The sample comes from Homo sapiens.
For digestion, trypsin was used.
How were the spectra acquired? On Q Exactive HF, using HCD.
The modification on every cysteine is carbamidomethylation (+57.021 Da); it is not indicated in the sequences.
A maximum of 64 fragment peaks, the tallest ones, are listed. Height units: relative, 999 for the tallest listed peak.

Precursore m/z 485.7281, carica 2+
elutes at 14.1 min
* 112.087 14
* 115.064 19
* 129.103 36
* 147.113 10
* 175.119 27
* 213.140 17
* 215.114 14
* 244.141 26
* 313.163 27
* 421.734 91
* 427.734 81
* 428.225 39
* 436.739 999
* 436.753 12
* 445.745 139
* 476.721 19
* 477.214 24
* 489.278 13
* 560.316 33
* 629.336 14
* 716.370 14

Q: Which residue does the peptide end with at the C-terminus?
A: R, that is, arginine.

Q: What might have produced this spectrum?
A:
1. RSS(ph)AASVGR [95%]

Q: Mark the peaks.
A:
- 112.087: imm R-NH3
- 175.119: y1
- 215.114: y2-NH3
- 244.141: b2
- 313.163: b3-H3PO4
- 436.739: parent-H3PO4++
- 476.721: parent-H2O++
- 477.214: parent-NH3++
- 489.278: y5
- 560.316: y6
- 629.336: y7-H3PO4
- 716.370: y8-H3PO4

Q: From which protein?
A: Arf-GAP with GTPase, ANK repeat and PH domain-containing protein 2 (AGAP2, Q99490), residues 1176 to 1184.